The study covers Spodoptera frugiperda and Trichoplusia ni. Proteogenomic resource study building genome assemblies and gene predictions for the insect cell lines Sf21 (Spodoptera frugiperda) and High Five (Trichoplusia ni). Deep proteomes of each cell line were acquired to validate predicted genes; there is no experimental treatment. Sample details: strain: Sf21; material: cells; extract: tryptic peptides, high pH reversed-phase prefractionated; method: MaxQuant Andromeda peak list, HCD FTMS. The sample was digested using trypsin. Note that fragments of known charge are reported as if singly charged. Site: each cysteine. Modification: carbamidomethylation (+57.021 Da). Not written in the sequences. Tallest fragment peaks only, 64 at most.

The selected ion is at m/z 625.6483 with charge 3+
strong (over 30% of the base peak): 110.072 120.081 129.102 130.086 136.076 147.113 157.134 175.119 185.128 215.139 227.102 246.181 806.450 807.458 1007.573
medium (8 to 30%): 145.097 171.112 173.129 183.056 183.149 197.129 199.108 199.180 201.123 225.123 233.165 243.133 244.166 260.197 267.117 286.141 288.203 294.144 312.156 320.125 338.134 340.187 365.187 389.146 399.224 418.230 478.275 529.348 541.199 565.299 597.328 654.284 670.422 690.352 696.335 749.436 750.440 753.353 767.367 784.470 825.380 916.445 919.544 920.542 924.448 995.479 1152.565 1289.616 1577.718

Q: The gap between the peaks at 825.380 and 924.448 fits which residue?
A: The separation is 99.068, consistent with valine (V) at residue mass 99.068.

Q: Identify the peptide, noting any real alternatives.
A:
  LALGSGSHDLVEMFGDVK, firm

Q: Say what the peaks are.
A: 147.113 y1, 246.181 y2, 418.230 y4, 565.299 y5, 696.335 y6, 825.380 y7, 924.448 y8, 1152.565 y10, 1289.616 y11, 1577.718 y15, 185.128 b2, 129.102 y1-18, 130.086 y1-17, 157.134 a2, 320.125 int(FGD), 110.072 imm. H, 120.081 imm. F